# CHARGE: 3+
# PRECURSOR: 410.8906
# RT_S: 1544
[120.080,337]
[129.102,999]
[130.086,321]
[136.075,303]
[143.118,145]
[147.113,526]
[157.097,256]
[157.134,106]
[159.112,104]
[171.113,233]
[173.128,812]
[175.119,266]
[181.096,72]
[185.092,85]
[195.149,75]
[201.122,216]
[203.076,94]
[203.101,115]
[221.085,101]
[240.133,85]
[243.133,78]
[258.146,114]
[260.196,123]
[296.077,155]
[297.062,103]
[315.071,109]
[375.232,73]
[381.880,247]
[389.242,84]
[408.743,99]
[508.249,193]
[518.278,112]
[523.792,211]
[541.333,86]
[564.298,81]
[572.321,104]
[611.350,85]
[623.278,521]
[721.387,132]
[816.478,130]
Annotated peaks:
147.113	y1
389.242	y3
518.278	y4
816.478	y7
408.743	y7 2+
523.792	y9 2+
572.321	y10 2+
381.880	y10 3+
185.092	b2
129.102	y1-H2O
130.086	y1-NH3
157.097	a2
258.146	a3
Assignment: SPTEGLKELEK [confident]
PTMs: none
Formula: C53H91N13O20
Monoisotopic mass: 1229.6503 Da

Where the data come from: Source species: Arabidopsis thaliana. Enzymatic digestion was performed using trypsin. Note that the data were acquired on Orbitrap Exploris 480 with HCD fragmentation.